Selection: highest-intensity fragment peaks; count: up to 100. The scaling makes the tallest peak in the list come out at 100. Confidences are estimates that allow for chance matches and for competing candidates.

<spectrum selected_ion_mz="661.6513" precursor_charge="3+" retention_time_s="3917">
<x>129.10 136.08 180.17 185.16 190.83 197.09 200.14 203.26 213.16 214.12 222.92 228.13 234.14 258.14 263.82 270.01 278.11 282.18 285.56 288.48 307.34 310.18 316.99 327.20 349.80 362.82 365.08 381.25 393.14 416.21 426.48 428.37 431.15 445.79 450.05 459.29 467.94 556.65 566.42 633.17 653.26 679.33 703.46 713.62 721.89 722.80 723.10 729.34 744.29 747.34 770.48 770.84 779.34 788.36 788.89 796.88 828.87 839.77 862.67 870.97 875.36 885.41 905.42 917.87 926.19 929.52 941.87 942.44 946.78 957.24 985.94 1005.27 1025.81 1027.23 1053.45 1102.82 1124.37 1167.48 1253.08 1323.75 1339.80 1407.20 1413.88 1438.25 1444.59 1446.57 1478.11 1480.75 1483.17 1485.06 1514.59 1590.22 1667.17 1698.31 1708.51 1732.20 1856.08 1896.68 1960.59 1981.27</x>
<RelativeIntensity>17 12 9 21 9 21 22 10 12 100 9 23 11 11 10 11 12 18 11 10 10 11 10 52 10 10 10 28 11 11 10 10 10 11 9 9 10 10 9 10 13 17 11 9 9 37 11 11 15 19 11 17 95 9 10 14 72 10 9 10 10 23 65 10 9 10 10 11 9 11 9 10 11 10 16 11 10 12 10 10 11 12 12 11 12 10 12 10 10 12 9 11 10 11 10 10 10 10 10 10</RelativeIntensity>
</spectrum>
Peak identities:
y2	234.14
y6	679.33
y8	905.42
y10	1167.48
y12	1444.59
y12 2+	722.80
y13 2+	779.34
y14 2+	828.87
y15 2+	885.41
y16 2+	942.44
b2	214.12
b3	327.20
y1-H2O	129.10
y13-CH4SO 2+	747.34
y14-CH4SO 2+	796.88
b2-NH3	197.09
b3-NH3	310.18
internal NYD	393.14
Y immonium	136.08
Suggested sequence: VNIVINYDM(+15.99)PESDDKSK
Posterior probability: 0.99
PTMs: oxidation on M9
Chemical formula: C84H135N21O32S
Precursor mass error: +0.9 ppm
Bonds covered: 9 of 16
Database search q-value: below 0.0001
From protein: RNA helicase (CHLRE_17g719000v5, A8JIJ1)
Residues: 351-367
Neutral mass: 1981.932 Da

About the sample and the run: The analysed material came from Chlamydomonas reinhardtii. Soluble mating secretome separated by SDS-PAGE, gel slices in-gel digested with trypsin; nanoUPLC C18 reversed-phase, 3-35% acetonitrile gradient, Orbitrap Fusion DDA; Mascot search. The proteins were cleaved with trypsin. Measurements were performed with Orbitrap Fusion as the instrument.